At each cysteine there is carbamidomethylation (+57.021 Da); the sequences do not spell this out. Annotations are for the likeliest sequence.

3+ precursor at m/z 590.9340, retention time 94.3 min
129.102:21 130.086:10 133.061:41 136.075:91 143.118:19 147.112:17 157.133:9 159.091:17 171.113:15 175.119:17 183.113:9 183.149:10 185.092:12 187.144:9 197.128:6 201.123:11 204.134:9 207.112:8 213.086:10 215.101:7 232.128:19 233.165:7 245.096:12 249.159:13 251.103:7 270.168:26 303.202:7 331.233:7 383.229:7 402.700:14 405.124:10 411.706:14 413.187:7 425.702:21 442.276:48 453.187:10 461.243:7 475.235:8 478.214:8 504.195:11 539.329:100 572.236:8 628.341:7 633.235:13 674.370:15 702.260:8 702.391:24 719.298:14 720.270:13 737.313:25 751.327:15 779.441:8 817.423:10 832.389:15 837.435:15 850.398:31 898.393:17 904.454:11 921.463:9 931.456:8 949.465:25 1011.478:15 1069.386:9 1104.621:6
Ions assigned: 175.119 -> y1, 442.276 -> y4, 539.329 -> y5, 270.168 -> y5++, 702.391 -> y6, 817.423 -> y7, 904.454 -> y8, 245.096 -> b2, 405.124 -> b3, 504.195 -> b4, 633.235 -> b5, 720.270 -> b6, 1069.386 -> b9, 702.260 -> b6-H2O, 136.075 -> Imm-Y
Ranking: {"PM(ox)CVESFSDYPPLGR": "confident, 99%"}
Modified residues: oxidation on M2; Elemental formula: C77H115N19O25S2; Monoisotopic mass: 1769.7753 Da; Precursor mass error: +2.8 ppm; Order not fixed by the main ion series: P1-M2, P12-G14

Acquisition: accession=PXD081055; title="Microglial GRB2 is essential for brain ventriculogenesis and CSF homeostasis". The biological source of the sample is Mus musculus. The sample: material: whole brain; genotype: wild type (Grb2 fl/fl control). Digestion protease: trypsin. Tandem mass spectra were obtained on Q Exactive Plus by means of HCD fragmentation.